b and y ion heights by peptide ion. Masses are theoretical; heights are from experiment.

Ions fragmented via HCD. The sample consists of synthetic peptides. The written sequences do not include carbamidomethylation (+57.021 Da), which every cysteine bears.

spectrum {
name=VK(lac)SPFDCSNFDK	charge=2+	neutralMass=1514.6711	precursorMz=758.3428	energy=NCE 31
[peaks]
147.113/0.51 "y1"
262.140/0.30 "y2"
300.192/1.00 "b2"
387.224/0.68 "b3"
409.208/0.19 "y3"
516.708/0.01 "y8++"
523.251/0.05 "y4"
608.751/0.01 "y10++"
610.283/0.17 "y5"
770.314/0.02 "y6"
993.435/0.03 "b8"
}

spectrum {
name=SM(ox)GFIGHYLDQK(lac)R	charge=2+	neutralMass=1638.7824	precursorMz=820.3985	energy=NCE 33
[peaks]
175.119/0.69 "y1"
235.075/0.25 "b2"
292.096/0.18 "b3"
439.165/0.14 "b4"
503.294/0.43 "y3"
544.778/0.24 "y8++"
618.321/0.20 "y4"
731.405/0.28 "y5"
746.329/0.17 "b7"
894.468/0.92 "y6"
1031.527/0.34 "y7"
1088.548/1.00 "y8"
1201.632/0.25 "y9"
}

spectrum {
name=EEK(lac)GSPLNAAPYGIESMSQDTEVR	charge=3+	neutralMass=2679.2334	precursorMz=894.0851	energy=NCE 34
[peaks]
175.119/1.00 "y1"
274.187/0.45 "y2"
350.661/0.10 "b6++"
403.230/0.40 "y3"
459.209/0.15 "b3"
464.225/0.20 "b8++"
504.278/0.57 "y4"
603.262/0.21 "b5"
619.305/0.25 "y5"
700.315/0.15 "b6"
747.363/0.31 "y6"
806.370/0.28 "y14++"
813.399/0.19 "b7"
834.395/0.93 "y7"
965.436/0.53 "y8"
1052.468/0.98 "y9"
1069.516/0.28 "b10"
1181.510/0.81 "y10"
1294.594/0.19 "y11"
1351.616/0.52 "y12"
1514.679/0.16 "y13"
1611.732/0.69 "y14"
}

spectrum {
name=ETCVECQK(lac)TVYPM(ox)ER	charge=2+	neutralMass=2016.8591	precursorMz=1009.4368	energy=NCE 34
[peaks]
175.119/0.25 "y1"
231.098/0.05 "b2"
304.162/0.07 "y2"
451.197/0.05 "y3"
548.250/1.00 "y4"
711.313/0.68 "y5"
810.381/0.19 "y6"
911.429/0.30 "y7"
1111.545/0.18 "y8"
1239.604/0.09 "y9"
}

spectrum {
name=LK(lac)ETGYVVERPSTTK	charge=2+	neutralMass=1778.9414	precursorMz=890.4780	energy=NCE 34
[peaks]
147.113/0.05 "y1"
248.160/0.08 "y2"
314.207/0.78 "b2"
443.250/0.33 "b3"
533.293/0.15 "y5"
544.298/0.05 "b4"
601.319/0.05 "b5"
669.357/0.06 "y12++"
689.394/0.18 "y6"
733.878/0.09 "y13++"
818.437/0.21 "y7"
833.936/0.20 "y14++"
917.505/0.48 "y8"
1016.573/0.44 "y9"
1179.637/0.28 "y10"
1236.658/0.61 "y11"
1247.663/0.10 "b10"
1337.706/0.85 "y12"
1466.749/1.00 "y13"
1532.796/0.04 "b13"
}

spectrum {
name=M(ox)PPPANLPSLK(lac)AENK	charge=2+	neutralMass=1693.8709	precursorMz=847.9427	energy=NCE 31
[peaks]
147.113/0.58 "y1"
245.095/0.12 "b2"
261.156/0.63 "y2"
342.148/0.12 "b3"
390.198/0.05 "y3"
431.237/0.03 "y7++"
461.235/0.26 "y4"
510.238/0.06 "b5"
593.327/0.04 "y10++"
677.372/0.03 "y12++"
717.869/0.03 "b13++"
725.899/1.00 "y13++"
737.365/0.01 "b7"
774.425/0.23 "y14++"
774.436/0.23 "y6"
861.468/0.05 "y7"
921.450/0.20 "b9"
958.520/0.41 "y8"
1071.604/0.11 "y9"
1185.647/0.10 "y10"
1256.684/0.08 "y11"
1353.737/0.28 "y12"
1450.790/0.19 "y13"
1548.773/0.03 "b14"
}

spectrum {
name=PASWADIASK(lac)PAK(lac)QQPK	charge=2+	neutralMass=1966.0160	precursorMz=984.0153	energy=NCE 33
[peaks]
147.113/0.13 "y1"
169.097/0.19 "b2"
244.166/0.37 "y2"
256.129/0.32 "b3"
372.224/0.07 "y3"
442.208/0.15 "b4"
500.283/0.15 "y4"
513.246/0.06 "b5"
628.273/0.42 "b6"
700.399/0.11 "y5"
741.357/0.05 "b7"
812.394/0.08 "b8"
868.489/1.00 "y7"
899.426/0.05 "b9"
1068.605/0.19 "y8"
1155.637/0.41 "y9"
1226.674/0.56 "y10"
1339.758/0.20 "y11"
1454.785/0.23 "y12"
1525.822/0.16 "y13"
}

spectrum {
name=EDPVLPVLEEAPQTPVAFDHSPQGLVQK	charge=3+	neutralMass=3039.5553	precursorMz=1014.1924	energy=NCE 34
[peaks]
147.113/0.22 "y1"
244.166/0.09 "y4++"
245.077/0.71 "b2"
275.171/0.29 "y2"
342.130/0.94 "b3"
374.240/0.33 "y3"
441.198/0.84 "b4"
544.345/0.22 "y5"
554.282/0.82 "b5"
761.904/0.26 "y14++"
769.457/1.00 "y7"
812.428/0.17 "y15++"
856.489/0.34 "y8"
924.984/0.50 "y17++"
993.548/0.49 "y9"
1108.575/0.25 "y10"
1121.573/0.09 "b10"
1146.087/0.09 "y21++"
1244.148/0.11 "y23++"
1255.643/0.26 "y11"
1326.680/0.31 "y12"
1425.749/0.15 "y13"
1522.801/0.88 "y14"
1623.849/0.18 "y15"
1848.960/0.56 "y17"
1919.997/0.09 "y18"
}

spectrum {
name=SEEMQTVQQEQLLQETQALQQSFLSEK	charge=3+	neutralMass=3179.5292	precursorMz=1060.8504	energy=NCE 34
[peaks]
147.113/0.05 "y1"
217.082/0.09 "b2"
276.155/0.03 "y2"
346.124/0.13 "b3"
363.187/0.12 "y3"
476.271/0.06 "y4"
477.165/0.03 "b4"
605.224/0.02 "b5"
623.340/0.05 "y5"
706.271/0.03 "b6"
710.372/0.09 "y6"
805.340/0.02 "b7"
838.430/0.06 "y7"
933.398/0.01 "b8"
966.489/0.08 "y8"
1061.457/1.00 "b9"
1079.573/0.08 "y9"
1150.610/0.09 "y10"
1190.499/0.01 "b10"
1278.669/0.04 "y11"
1318.558/0.01 "b11"
1379.717/0.05 "y12"
1431.642/0.02 "b12"
1508.759/0.03 "y13"
1636.818/0.02 "y14"
1749.902/0.01 "y15"
}

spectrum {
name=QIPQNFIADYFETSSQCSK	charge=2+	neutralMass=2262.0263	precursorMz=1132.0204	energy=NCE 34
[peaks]
147.113/0.32 "y1"
234.145/0.42 "y2"
242.150/0.29 "b2"
339.203/0.23 "b3"
394.175/0.91 "y3"
609.266/0.64 "y5"
696.298/0.75 "y6"
711.796/0.20 "y12++"
797.346/1.00 "y7"
926.388/0.70 "y8"
1073.457/0.70 "y9"
1236.520/0.71 "y10"
1351.547/0.57 "y11"
1422.584/0.83 "y12"
}

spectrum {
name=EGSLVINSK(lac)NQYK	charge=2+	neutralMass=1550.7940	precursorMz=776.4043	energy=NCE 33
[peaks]
147.113/0.15 "y1"
187.071/0.05 "b2"
274.103/0.32 "b3"
310.176/0.13 "y2"
387.187/0.18 "b4"
438.235/0.08 "y3"
486.256/0.12 "b5"
552.278/0.24 "y4"
752.394/0.13 "y5"
839.426/0.33 "y6"
953.469/0.78 "y7"
1066.553/1.00 "y8"
1165.621/0.35 "y9"
1278.705/0.04 "y10"
}

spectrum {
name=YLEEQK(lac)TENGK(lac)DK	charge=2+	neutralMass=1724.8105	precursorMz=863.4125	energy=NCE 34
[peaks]
147.113/0.11 "y1"
262.140/0.09 "y2"
277.155/0.32 "b2"
406.197/0.12 "b3"
462.256/0.06 "y3"
519.277/0.21 "y4"
633.320/0.25 "y5"
762.363/0.21 "y6"
863.411/1.00 "y7"
863.415/1.00 "b6"
1063.527/0.26 "y8"
1191.585/0.07 "y9"
1320.628/0.11 "y10"
1449.670/0.18 "y11"
}

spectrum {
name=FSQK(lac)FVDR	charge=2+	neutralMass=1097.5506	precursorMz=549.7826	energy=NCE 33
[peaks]
175.119/0.48 "y1"
235.108/0.13 "b2"
268.645/0.01 "y4++"
290.146/0.25 "y2"
363.166/0.09 "b3"
368.703/0.03 "y5++"
389.214/0.33 "y3"
432.732/0.07 "y6++"
476.248/0.06 "y7++"
536.283/1.00 "y4"
563.282/0.06 "b4"
710.351/0.01 "b5"
736.399/0.97 "y5"
864.457/0.54 "y6"
951.489/0.62 "y7"
}